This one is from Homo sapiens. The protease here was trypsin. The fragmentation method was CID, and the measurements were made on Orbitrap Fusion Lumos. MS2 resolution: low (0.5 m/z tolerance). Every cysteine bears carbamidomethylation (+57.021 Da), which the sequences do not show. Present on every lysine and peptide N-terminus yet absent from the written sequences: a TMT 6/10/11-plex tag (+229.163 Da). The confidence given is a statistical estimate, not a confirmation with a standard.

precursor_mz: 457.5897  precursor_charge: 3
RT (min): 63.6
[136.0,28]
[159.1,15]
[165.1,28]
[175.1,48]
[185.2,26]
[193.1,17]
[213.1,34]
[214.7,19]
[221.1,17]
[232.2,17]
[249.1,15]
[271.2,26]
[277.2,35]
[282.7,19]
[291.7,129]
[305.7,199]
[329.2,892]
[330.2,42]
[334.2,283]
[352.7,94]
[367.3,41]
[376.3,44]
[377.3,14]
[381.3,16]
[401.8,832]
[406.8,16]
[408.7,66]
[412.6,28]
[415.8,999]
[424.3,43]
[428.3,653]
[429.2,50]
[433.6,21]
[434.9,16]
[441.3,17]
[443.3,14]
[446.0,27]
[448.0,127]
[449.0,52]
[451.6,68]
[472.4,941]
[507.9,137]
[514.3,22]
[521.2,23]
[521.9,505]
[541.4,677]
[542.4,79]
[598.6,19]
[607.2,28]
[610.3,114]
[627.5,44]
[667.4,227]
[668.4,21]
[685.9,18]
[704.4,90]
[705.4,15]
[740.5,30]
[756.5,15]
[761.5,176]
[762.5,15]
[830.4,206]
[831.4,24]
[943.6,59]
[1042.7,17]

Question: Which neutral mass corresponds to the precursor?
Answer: 1369.747 Da, i.e. (m/z − 1.00728) × 3.

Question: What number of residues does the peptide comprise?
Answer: 10 residues in total.

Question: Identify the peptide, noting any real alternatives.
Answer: HGWGYLVPGR
How sure: 0.99

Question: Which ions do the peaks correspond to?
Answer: 175.1 [y(1)] | 329.2 [y(3)] | 165.1 [y(3)++] | 428.3 [y(4)] | 541.4 [y(5)] | 271.2 [y(5)++] | 704.4 [y(6)] | 352.7 [y(6)++] | 761.5 [y(7)] | 367.3 [b(1)] | 424.3 [b(2)] | 610.3 [b(3)] | 305.7 [b(3)++] | 667.4 [b(4)] | 334.2 [b(4)++] | 830.4 [b(5)] | 415.8 [b(5)++] | 943.6 [b(6)] | 472.4 [b(6)++] | 521.9 [b(7)++] | 451.6 [parent-H2O+++] | 136.0 [immonium Y] | 159.1 [immonium W] | 429.2 [y(4) M+1] | 542.4 [y(5) M+1] | 668.4 [b(4) M+1] | 705.4 [y(6) M+1] | 762.5 [y(7) M+1] | 831.4 [b(5) M+1]

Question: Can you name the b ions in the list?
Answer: b1, b2, b3, b4, b5, b6 and b7.

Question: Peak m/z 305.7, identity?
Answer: For m/z 305.7, the assignment is b(3)++: the first 3 residues (HGW), charge 2+.

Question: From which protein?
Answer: DNA polymerase subunit gamma-1 (POLG, P54098), residues 618 to 627.